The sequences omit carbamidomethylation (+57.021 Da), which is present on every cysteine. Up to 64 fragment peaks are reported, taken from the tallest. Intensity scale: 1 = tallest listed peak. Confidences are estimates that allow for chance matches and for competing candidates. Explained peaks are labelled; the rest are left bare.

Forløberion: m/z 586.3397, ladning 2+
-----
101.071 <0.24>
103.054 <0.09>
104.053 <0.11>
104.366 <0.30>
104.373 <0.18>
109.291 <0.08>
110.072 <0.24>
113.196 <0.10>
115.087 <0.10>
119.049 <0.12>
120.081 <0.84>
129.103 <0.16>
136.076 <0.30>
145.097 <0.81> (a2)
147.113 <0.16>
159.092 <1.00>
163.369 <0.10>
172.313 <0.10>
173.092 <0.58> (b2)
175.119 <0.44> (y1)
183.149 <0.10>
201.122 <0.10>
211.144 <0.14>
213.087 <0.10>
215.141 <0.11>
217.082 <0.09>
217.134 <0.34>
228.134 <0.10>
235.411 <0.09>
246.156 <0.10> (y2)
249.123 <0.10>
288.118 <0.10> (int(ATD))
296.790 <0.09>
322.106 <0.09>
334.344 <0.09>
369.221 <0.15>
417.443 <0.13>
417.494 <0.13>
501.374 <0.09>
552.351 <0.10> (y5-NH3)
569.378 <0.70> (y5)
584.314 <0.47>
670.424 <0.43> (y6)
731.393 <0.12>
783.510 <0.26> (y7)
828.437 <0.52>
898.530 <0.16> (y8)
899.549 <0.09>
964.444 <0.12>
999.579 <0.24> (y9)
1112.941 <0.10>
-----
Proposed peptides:
1. TATDLTPLLAR (prob. 0.99)
Modified residues: none
Calculated monoisotopic mass: 1170.6608 Da
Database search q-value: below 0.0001
Species: Bordetella bronchiseptica
Order taken from the database: T1-A2, P7-L9

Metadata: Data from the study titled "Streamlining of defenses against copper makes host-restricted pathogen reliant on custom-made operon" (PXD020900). This one is from Bordetella bronchiseptica. Conditions of this sample: material: cells; medium: Stainer-Scholte medium. The sample was digested using trypsin. Instrument = Q Exactive.